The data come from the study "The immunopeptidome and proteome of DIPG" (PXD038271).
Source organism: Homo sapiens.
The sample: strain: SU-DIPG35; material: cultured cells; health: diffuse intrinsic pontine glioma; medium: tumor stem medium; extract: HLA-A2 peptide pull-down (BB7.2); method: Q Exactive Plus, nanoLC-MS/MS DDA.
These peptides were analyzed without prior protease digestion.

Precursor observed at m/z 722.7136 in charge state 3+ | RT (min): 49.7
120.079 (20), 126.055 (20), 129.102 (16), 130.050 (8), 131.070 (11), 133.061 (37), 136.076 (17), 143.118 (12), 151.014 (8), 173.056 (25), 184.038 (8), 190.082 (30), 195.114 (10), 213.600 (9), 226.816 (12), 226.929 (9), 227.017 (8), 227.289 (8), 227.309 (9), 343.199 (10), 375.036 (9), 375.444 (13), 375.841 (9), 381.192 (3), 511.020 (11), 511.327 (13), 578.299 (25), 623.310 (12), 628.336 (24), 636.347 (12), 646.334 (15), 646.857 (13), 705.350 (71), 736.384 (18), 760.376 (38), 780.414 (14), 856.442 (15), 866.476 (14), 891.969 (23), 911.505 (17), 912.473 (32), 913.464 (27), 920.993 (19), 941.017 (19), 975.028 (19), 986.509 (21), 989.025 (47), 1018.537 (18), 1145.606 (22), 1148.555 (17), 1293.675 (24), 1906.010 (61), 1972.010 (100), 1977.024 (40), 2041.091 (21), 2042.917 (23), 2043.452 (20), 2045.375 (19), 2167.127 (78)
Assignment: PPPPSFHLGGPAVGPRGNLGAGN - highly likely
Chemical formula: C97H148N30O27
Monoisotopic mass: 2165.1130 Da
Mass error: +2.7 ppm
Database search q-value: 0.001
Protein's organism: Homo sapiens
Measured neutral mass: 2165.119 Da
Stretches of unproven order: P3-H7, G9-A12, V13-G20
What each peak is: 120.079 -> imm. F, 133.061 -> y1, 173.056 -> y2-NH3, 190.082 -> y2, 195.114 -> b2, 578.299 -> b12^2, 760.376 -> b7, 986.509 -> y21^2, 989.025 -> b21^2, 1293.675 -> y15, 1906.010 -> b20, 1972.010 -> y21